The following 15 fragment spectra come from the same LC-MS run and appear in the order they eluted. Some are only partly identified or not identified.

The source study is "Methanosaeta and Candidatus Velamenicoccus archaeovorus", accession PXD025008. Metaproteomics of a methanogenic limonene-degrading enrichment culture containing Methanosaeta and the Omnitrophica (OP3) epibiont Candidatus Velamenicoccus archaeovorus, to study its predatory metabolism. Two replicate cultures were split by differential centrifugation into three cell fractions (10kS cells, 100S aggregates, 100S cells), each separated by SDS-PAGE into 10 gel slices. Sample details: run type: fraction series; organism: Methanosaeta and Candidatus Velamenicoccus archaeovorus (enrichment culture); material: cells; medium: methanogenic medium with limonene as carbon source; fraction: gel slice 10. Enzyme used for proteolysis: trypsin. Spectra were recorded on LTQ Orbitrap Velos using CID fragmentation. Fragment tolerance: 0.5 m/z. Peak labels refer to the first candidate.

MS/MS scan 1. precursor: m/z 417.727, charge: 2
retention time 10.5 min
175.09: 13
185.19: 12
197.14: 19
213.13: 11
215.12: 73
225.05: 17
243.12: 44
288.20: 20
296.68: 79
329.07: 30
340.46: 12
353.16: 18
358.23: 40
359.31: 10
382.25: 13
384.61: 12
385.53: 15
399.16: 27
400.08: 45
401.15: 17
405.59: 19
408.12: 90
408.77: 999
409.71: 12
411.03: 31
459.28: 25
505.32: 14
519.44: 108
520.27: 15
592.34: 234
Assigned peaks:
* 358.23 = y3 +PNK
* 592.34 = y5 +PH
* 296.68 = y5(2+)
* 459.28 = b4-H2O
* 215.12 = a2
* 408.77 = prec-H2O(2+)
* 359.31 = y3+i
Possible identities:
1. EIPHPNK [favoured]
Precursor neutral mass: 833.439 Da

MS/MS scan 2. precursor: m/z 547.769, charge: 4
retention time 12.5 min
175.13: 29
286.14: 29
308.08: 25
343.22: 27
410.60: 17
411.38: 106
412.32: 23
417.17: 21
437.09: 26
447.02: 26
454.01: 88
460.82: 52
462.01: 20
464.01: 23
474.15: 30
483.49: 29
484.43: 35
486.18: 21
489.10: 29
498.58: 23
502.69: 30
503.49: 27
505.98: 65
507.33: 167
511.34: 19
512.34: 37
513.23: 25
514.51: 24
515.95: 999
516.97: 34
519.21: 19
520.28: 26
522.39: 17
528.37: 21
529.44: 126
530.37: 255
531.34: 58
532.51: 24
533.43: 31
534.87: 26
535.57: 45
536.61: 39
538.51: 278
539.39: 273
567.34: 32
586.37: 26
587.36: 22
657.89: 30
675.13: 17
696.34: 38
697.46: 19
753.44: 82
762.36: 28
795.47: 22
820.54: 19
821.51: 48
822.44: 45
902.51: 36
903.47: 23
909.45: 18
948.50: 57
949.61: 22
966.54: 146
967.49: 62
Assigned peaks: -
Possible identities: no reliable match
Precursor neutral mass: 2187.047 Da

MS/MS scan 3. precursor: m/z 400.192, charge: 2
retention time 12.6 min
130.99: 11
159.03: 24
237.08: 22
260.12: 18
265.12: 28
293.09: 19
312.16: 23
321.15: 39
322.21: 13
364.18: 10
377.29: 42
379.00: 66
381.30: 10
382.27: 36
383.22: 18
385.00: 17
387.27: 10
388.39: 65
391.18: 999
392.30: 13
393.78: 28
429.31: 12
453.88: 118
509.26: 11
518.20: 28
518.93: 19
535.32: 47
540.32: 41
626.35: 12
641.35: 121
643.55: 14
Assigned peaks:
* 377.29 = y3 +MAR
* 540.32 = y4 +Y
* 641.35 = y5 +T
* 321.15 = y5(2+)
* 159.03 = b2 +SA
* 312.16 = y5-H2O(2+)
* 391.18 = prec-H2O(2+)
Possible identities:
1. SATYMAR [uncertain]
Precursor neutral mass: 798.369 Da

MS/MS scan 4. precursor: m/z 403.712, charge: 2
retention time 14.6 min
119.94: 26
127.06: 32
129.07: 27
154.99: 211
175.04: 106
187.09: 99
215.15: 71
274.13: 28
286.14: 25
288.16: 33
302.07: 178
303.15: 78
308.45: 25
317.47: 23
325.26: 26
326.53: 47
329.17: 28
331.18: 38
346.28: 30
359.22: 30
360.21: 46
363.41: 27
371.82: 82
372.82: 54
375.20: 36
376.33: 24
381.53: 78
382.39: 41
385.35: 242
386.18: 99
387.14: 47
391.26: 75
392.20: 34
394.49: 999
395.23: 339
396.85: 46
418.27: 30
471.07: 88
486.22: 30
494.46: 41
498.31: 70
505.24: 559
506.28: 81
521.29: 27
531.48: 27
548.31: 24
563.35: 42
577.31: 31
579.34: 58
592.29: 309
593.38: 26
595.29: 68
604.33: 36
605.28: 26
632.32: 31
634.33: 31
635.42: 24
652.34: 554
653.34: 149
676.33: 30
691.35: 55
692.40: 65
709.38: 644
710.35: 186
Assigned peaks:
* 175.04 = y1 +R
* 303.15 = y2 +Q
* 505.24 = y4 +TT
* 652.34 = y5 +F
* 709.38 = y6 +G
* 154.99 = b2 +PG
* 302.07 = b3 +F
* 632.32 = b6 +TTQ
* 286.14 = y2-NH3
* 634.33 = y5-H2O
* 691.35 = y6-H2O
* 486.22 = b5-H2O
* 127.06 = a2
* 274.13 = a3
* 375.20 = a4
* 394.49 = prec-H2O(2+)
* 506.28 = y4+i
* 653.34 = y5+i
* 710.35 = y6+i
Possible identities:
1. PGFTTQR [favoured]
Precursor neutral mass: 805.409 Da

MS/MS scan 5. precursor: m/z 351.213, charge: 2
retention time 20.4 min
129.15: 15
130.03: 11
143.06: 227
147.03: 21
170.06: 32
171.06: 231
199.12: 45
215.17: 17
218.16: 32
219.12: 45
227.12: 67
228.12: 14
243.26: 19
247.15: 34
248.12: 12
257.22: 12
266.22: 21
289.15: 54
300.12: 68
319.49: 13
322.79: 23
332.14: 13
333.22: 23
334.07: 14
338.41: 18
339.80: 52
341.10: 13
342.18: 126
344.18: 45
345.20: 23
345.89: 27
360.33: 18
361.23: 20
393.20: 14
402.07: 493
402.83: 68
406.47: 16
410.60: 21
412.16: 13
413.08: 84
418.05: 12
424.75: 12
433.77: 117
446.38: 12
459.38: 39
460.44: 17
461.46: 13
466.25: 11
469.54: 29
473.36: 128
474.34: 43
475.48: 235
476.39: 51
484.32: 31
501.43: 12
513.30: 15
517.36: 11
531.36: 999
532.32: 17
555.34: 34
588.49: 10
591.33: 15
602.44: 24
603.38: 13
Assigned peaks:
* 147.03 = y1 +K
* 218.16 = y2 +A
* 289.15 = y3 +A
* 402.07 = y4 +I
* 531.36 = y5 +E
* 171.06 = b2 +GL
* 300.12 = b3 +E
* 413.08 = b4 +I
* 484.32 = b5 +A
* 555.34 = b6 +A
* 143.06 = a2
* 342.18 = prec-H2O(2+)
* 532.32 = y5+i
Possible identities:
1. GLEIAAK [probable]
Precursor neutral mass: 700.411 Da

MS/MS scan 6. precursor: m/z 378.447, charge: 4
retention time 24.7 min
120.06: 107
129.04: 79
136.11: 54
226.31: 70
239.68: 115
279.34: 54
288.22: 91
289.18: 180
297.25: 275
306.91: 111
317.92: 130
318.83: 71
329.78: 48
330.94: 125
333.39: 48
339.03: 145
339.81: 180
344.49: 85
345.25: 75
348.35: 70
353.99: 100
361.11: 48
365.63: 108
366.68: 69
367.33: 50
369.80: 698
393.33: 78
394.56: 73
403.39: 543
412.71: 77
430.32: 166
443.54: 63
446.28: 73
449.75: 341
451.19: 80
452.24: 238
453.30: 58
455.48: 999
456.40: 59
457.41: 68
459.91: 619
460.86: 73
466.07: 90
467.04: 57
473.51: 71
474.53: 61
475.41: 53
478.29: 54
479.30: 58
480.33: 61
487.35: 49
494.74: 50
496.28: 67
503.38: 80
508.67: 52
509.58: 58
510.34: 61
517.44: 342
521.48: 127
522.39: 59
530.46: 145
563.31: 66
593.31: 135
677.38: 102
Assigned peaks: -
Possible identities: none found
Precursor neutral mass: 1509.759 Da

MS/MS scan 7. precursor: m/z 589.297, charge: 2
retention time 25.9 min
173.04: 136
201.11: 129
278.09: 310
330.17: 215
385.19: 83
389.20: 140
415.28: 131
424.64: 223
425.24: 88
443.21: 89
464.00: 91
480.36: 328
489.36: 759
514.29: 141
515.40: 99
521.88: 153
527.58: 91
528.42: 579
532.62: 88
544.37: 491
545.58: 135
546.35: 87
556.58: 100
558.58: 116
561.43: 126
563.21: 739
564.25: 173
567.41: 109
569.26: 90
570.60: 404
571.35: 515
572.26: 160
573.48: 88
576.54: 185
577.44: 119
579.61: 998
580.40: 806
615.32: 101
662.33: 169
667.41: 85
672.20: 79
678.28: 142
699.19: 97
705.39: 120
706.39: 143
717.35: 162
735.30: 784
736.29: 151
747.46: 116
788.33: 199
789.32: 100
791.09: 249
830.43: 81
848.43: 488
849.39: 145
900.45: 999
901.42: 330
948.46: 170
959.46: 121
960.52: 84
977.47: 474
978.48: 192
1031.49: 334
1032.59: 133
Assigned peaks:
* 278.09 = y2 +MK
* 563.21 = y4 +RE
* 678.28 = y5 +D
* 735.30 = y6 +G
* 848.43 = y7 +L
* 977.47 = y8 +E
* 489.36 = y8(2+)
* 201.11 = b2 +SI
* 330.17 = b3 +E
* 443.21 = b4 +L
* 615.32 = b6 +GD
* 900.45 = b8 +RE
* 1031.49 = b9 +M
* 389.20 = y3-H2O
* 717.35 = y6-H2O
* 830.43 = y7-H2O
* 959.46 = y8-H2O
* 425.24 = b4-H2O
* 173.04 = a2
* 415.28 = a4
* 564.25 = y4+i
* 736.29 = y6+i
* 849.39 = y7+i
* 901.42 = b8+i
* 960.52 = y8-H2O+i
* 978.48 = y8+i
* 1032.59 = b9+i
Possible identities:
1. SIELGDREMK [secure]
Precursor neutral mass: 1176.579 Da

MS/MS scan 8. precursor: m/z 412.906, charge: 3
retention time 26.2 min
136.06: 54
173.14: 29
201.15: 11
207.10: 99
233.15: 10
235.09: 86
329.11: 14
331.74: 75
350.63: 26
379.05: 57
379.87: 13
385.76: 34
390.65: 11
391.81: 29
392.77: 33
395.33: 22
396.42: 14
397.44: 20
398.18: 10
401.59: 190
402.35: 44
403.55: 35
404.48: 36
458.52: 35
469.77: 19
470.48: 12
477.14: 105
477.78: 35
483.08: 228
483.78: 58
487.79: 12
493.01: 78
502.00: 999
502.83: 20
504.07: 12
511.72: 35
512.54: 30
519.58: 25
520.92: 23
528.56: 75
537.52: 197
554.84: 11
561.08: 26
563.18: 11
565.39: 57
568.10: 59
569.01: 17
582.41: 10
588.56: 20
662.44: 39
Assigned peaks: -
Possible identities: unidentified
Precursor neutral mass: 1235.696 Da

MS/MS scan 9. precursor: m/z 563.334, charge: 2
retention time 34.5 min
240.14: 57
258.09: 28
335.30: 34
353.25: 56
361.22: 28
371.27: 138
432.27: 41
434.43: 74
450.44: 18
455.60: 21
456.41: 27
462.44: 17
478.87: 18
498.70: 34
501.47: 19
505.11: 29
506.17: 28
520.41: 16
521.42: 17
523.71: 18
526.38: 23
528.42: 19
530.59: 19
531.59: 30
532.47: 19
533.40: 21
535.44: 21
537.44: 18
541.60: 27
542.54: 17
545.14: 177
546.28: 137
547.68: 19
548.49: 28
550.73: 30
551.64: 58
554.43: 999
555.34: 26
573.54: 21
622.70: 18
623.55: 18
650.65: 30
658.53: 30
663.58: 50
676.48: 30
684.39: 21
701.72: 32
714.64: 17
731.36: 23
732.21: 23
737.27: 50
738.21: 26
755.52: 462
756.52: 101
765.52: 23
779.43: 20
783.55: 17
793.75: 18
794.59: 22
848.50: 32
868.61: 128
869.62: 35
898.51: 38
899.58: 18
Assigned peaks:
* 361.22 = y3 +GER
* 432.27 = y4 +A
* 658.53 = y6 +LL
* 755.52 = y7 +P
* 868.61 = y8 +L
* 371.27 = b3 +EKL
* 765.52 = b7
* 240.14 = b2-H2O
* 353.25 = b3-H2O
* 676.48 = b6-H2O
* 794.59 = a8
* 554.43 = prec-H2O(2+)
* 756.52 = y7+i
* 869.62 = y8+i
Possible identities:
1. EKLPLLAGER [secure]
Precursor neutral mass: 1124.653 Da

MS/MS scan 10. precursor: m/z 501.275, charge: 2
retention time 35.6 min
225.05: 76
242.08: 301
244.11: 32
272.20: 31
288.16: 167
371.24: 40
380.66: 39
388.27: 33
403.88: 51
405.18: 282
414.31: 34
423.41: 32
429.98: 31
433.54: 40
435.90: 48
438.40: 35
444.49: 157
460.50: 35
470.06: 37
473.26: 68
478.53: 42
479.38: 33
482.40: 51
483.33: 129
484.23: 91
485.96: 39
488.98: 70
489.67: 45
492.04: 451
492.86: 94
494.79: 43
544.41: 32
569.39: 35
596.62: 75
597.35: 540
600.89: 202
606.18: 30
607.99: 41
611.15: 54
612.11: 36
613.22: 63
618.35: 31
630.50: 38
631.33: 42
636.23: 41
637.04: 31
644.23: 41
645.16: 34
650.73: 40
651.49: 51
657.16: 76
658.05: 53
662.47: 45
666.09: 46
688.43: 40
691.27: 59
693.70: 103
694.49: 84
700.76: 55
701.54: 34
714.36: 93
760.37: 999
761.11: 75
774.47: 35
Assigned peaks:
* 288.16 = y2 +IR
* 597.35 = y5 +PPD
* 760.37 = y6 +Y
* 242.08 = b2 +IQ
* 405.18 = b3 +Y
* 714.36 = b6 +PPD
* 225.05 = b2-NH3
* 492.04 = prec-H2O(2+)
Possible identities:
1. IQYPPDIR [favoured]
Precursor neutral mass: 1000.535 Da

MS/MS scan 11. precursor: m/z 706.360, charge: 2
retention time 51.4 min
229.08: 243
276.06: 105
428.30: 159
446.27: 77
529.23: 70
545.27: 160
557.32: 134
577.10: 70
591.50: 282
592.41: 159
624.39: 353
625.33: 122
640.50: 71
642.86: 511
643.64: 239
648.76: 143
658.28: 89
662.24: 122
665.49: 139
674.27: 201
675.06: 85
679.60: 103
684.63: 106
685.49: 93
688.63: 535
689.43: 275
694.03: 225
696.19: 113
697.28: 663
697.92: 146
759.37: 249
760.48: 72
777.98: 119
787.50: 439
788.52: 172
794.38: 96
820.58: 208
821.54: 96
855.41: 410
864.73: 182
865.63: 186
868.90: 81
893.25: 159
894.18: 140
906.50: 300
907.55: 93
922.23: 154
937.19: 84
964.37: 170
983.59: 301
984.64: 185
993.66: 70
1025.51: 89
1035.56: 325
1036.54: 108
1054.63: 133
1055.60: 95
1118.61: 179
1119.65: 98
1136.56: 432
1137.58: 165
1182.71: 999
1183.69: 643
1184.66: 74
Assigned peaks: -
Possible identities: no confident match
Precursor neutral mass: 1410.705 Da

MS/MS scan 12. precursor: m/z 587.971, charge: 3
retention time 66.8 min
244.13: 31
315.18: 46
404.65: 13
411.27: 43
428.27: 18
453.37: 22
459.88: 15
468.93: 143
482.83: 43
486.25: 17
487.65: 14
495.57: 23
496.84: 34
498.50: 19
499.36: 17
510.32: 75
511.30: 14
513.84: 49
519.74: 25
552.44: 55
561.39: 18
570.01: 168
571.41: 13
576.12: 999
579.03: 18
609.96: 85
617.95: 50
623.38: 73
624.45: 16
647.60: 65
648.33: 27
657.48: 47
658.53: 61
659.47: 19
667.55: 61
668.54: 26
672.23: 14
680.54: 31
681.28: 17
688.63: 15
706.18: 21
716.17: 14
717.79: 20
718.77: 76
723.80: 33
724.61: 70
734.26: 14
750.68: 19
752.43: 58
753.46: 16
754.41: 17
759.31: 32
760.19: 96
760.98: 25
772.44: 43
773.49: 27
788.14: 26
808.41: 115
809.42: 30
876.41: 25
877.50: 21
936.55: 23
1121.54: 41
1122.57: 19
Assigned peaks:
* 411.27 = y3 +TYK
* 510.32 = y4 +V
* 623.38 = y5 +L
* 752.43 = y6 +E
* 936.55 = y8 +PS
* 468.93 = y8(2+)
* 760.19 = y13(2+)
* 570.01 = b10(2+)
* 1121.54 = b10-H2O
* 511.30 = y4+i
* 624.45 = y5+i
* 753.46 = y6+i
* 1122.57 = b10-H2O+i
Possible identities:
1. EIALHFDPSELVTYK [probable]
Precursor neutral mass: 1760.891 Da

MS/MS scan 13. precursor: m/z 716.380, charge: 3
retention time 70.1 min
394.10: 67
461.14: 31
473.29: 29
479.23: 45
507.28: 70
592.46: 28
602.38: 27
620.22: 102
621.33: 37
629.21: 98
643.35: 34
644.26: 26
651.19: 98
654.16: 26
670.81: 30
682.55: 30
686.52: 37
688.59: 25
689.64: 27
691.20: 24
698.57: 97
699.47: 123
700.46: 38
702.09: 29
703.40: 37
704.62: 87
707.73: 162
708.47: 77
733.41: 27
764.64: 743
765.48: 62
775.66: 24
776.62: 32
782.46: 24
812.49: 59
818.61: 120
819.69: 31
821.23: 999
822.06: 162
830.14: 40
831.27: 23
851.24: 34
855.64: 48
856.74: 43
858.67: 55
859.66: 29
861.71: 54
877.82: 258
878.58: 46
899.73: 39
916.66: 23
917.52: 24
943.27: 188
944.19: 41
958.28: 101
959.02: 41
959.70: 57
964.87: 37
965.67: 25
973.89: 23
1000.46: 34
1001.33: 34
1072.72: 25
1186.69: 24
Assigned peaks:
* 651.19 = y12(2+)
* 707.73 = y13(2+) +N
* 764.64 = y14(2+) +I
* 821.23 = y15(2+) +I
* 877.82 = y16(2+) +I
* 943.27 = y17(2+) +M
* 629.21 = y17(3+)
* 1000.46 = y18(2+) +D
* 394.10 = b3 +FDM
* 507.28 = b4 +I
* 620.22 = b5 +I
* 733.41 = b6 +I
* 621.33 = b5+i
Possible identities:
1. FDMIIINPAAYTHTSIAIR [probable]
Precursor neutral mass: 2146.118 Da

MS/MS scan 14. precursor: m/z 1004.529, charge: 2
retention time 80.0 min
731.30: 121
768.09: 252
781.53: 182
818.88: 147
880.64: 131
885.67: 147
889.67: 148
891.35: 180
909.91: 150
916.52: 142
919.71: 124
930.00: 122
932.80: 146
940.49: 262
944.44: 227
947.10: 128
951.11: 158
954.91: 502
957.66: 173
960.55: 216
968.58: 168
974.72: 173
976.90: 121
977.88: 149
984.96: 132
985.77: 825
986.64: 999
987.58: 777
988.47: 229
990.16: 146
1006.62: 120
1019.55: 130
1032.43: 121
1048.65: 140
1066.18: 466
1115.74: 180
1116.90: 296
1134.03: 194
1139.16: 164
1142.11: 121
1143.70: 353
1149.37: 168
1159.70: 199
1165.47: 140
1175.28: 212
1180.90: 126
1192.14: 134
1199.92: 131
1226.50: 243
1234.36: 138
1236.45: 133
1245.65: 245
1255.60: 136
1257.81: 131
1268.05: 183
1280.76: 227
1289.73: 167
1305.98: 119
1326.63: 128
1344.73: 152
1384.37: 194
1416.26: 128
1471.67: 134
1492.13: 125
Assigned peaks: -
Possible identities: no confident match
Precursor neutral mass: 2007.043 Da

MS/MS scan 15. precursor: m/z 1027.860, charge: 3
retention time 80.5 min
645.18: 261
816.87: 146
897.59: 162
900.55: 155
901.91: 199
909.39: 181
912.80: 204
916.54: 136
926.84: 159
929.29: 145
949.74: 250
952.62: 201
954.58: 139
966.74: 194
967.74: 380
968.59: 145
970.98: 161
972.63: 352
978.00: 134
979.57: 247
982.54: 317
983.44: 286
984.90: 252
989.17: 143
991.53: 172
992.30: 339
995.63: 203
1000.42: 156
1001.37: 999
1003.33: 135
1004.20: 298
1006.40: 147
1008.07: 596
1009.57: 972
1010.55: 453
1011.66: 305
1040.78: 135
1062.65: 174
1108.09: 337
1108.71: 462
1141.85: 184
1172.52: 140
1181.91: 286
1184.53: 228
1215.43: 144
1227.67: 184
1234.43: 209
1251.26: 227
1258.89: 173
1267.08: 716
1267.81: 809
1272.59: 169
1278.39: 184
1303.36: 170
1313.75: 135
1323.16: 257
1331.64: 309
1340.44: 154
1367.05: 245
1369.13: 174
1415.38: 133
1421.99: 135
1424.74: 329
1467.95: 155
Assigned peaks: -
Possible identities: no confident match
Precursor neutral mass: 3080.558 Da